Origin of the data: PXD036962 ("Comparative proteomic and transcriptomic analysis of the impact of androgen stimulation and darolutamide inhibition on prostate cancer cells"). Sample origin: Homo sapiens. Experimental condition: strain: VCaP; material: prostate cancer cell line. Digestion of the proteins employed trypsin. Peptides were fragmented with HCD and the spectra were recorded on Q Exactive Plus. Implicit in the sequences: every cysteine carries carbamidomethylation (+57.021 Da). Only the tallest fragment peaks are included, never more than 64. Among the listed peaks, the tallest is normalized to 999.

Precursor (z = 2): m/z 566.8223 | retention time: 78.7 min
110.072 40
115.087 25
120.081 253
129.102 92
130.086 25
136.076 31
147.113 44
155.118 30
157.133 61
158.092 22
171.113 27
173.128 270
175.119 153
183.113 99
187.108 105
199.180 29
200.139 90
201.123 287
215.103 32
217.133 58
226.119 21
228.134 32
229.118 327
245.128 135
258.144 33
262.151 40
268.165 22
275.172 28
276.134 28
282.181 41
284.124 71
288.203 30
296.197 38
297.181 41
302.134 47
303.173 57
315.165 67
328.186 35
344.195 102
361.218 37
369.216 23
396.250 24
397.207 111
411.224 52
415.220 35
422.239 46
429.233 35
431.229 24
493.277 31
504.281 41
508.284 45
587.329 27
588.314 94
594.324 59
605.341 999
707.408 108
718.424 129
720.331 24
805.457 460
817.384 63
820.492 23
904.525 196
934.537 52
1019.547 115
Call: LDVSLPFVSR
Probability correct: 99%
Also possible: none
Modifications: none
Molecular formula: C52H85N13O15
Theoretical neutral mass: 1131.6288 Da
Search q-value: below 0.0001
From protein: Mediator of DNA damage checkpoint protein 1 (MDC1, Q14676)
Residues: 133-142
Organism: Homo sapiens
Neutral mass: 1131.630 Da
Labelled peaks: 175.119 [y1], 262.151 [y2], 361.218 [y3], 508.284 [y4], 605.341 [y5], 303.173 [y5²⁺], 718.424 [y6], 805.457 [y7], 904.525 [y8], 1019.547 [y9], 229.118 [b2], 328.186 [b3], 415.220 [b4], 158.092 [y1-NH3], 344.195 [y3-NH3], 587.329 [y5-H2O], 588.314 [y5-NH3], 397.207 [b4-H2O], 201.123 [a2], 187.108 [internal VS], 215.103 [internal DV], 217.133 [internal PF-CO], 245.128 [internal PF], 284.124 [internal DVS-H2O], 302.134 [internal DVS], 431.229 [internal PFVS], 120.081 [immonium F]